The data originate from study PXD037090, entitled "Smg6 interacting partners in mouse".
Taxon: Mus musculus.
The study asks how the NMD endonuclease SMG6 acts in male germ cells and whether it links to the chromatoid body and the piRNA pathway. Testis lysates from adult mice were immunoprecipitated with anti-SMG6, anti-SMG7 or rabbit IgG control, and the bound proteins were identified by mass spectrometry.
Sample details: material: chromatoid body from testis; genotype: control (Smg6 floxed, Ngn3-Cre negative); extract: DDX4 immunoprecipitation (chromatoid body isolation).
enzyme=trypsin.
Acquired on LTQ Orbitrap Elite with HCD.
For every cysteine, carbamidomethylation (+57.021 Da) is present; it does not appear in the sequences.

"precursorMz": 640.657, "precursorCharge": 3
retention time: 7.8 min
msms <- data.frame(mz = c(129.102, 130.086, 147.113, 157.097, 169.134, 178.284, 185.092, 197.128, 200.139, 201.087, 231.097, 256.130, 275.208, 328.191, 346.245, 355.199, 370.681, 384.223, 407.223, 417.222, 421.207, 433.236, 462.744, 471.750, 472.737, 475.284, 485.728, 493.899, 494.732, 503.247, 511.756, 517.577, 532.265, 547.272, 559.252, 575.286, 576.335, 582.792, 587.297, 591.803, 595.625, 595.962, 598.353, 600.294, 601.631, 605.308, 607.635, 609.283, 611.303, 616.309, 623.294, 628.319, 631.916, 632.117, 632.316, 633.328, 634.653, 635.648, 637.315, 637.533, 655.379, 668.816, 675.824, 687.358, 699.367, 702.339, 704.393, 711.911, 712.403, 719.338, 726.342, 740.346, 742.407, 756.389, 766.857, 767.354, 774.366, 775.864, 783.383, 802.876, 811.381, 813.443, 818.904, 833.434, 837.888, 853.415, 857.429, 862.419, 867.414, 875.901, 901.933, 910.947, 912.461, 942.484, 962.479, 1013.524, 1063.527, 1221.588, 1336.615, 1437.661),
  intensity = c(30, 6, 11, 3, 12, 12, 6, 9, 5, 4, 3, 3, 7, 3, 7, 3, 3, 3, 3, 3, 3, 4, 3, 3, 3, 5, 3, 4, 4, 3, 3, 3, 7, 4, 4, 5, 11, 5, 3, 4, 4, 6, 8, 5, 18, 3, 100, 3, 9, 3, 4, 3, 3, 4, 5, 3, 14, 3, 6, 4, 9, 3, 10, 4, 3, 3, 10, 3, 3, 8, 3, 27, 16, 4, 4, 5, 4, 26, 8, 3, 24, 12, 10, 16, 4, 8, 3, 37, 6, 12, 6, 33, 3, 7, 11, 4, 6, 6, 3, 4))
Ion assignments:
147.113,y1
275.208,y2
346.245,y3
475.284,y4
576.335,y5
704.393,y6
833.434,y7
417.222,y7(2+)
962.479,y8
1063.527,y9
532.265,y9(2+)
582.792,y10(2+)
1221.588,y11
611.303,y11(2+)
1336.615,y12
668.816,y12(2+)
1437.661,y13
719.338,y13(2+)
783.383,y14(2+)
818.904,y15(2+)
862.419,y16(2+)
575.286,y16(3+)
910.947,y17(2+)
607.635,y17(3+)
197.128,b2
355.199,b4
699.367,b7
756.389,b8
857.429,b9
129.102,y1-H2O
130.086,y1-NH3
687.358,y6-NH3
472.737,y8-H2O(2+)
853.415,y16-H2O(2+)
901.933,y17-H2O(2+)
169.134,a2
634.653,prec-H2O(3+)
256.130,internal PSA
384.223,internal PSAK
600.294,internal PSAKTN[+0.9840]
Suggested sequence: VPSAKTN[+0.9840]GTTEEQTEAKK
Certainty: 99%
Cleavages seen: 17 of 17 | From protein: Cell growth-regulating nucleolar protein (Lyar, Q08288) | Residues: 166-183 | Species: Mus musculus